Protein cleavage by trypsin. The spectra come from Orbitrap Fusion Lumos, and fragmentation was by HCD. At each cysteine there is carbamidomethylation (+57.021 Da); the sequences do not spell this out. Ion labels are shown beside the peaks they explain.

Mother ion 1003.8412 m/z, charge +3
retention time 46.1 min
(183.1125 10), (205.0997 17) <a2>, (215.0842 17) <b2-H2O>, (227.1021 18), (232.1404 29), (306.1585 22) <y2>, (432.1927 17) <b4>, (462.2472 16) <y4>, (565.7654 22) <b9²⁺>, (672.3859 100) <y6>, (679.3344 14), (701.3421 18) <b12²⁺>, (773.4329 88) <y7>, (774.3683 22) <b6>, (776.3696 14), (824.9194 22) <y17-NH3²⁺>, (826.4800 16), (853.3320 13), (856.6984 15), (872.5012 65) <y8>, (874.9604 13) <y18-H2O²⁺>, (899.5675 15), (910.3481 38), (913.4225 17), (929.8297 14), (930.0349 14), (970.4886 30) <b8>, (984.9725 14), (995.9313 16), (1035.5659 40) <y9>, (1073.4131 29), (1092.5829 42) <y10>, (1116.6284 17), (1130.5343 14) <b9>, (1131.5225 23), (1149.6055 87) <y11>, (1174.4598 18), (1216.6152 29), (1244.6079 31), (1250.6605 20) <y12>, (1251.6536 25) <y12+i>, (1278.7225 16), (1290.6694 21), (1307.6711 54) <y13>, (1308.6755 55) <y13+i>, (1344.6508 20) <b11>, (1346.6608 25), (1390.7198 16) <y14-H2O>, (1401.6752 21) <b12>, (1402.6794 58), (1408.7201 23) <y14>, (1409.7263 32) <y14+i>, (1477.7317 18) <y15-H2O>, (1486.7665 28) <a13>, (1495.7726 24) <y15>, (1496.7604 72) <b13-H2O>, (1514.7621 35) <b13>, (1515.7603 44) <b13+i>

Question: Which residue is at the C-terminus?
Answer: Arginine (R).

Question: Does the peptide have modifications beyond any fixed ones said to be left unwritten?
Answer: None to report.

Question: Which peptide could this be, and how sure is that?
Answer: MTAQWRPVCITGISTGTGGYVTPIGVMR 0.99

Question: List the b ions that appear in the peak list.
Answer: b4, b6, b8, b9, b11, b12 and b13.

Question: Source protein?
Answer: Putative lipid-binding protein (CTHT_0056130, G0SC68, Chaetomium thermophilum), residues 698 to 725.

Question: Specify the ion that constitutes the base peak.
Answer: The signal at m/z 672.3859 is annotated y6: the last 6 residues (PIGVMR), charge 1+.